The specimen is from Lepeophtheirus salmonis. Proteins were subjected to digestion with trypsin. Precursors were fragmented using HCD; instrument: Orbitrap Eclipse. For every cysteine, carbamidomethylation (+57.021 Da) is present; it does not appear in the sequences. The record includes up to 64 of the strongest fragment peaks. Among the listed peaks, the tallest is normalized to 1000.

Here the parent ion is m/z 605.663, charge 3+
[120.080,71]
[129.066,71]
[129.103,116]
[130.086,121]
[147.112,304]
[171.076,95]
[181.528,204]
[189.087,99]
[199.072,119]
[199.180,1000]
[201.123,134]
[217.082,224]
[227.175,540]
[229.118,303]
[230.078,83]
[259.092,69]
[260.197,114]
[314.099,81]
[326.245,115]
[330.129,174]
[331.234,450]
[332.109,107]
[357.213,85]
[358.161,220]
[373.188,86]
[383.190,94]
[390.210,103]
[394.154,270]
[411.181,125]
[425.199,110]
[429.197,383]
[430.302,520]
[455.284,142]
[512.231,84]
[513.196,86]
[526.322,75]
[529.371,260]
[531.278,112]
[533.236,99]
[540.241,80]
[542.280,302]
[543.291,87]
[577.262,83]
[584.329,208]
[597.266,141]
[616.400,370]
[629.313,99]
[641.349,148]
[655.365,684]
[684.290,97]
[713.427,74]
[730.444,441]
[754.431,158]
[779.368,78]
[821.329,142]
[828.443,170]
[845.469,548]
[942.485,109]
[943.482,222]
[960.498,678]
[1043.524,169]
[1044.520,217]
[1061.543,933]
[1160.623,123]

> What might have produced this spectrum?
LIVEEAVTDDNSVVALK - confident, 99%

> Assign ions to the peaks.
129.103 [y(1)-H2O+] | 130.086 [y(1)-NH3+] | 147.112 [y(1)+] | 189.087 [int. TD-CO] | 199.072 [int. TD-H2O] | 199.180 [a(2)+] | 201.123 [int. VT] | 217.082 [int. TD] | 227.175 [b(2)+] | 229.118 [int. VE] | 230.078 [int. DN] | 259.092 [int. EE] | 260.197 [y(2)+] | 314.099 [int. TDD-H2O] | 326.245 [b(3)+] | 330.129 [int. EEA] | 331.234 [y(3)+] | 332.109 [int. TDD] | 357.213 [y(7)-NH3++] | 358.161 [int. VEE] | 429.197 [int. VEEA] | 430.302 [y(4)+] | 455.284 [b(4)+] | 529.371 [y(5)+] | 531.278 [y(10)++] | 584.329 [b(5)+] | 616.400 [y(6)+] | 655.365 [b(6)+] | 713.427 [y(7)-NH3+] | 730.444 [y(7)+] | 754.431 [b(7)+] | 828.443 [y(8)-NH3+] | 845.469 [y(8)+] | 942.485 [y(9)-H2O+] | 943.482 [y(9)-NH3+] | 960.498 [y(9)+] | 1043.524 [y(10)-H2O+] | 1044.520 [y(10)-NH3+] | 1061.543 [y(10)+] | 1160.623 [y(11)+]

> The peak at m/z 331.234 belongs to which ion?
mz=331.234; ion=y(3)+; description=the last 3 residues (ALK), charge 1+

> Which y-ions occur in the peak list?
y1, y2, y3, y4, y5, y6, y7, y8, y9, y10 and y11.

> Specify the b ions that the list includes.
b2, b3, b4, b5, b6 and b7.

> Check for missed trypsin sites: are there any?
No missed sites.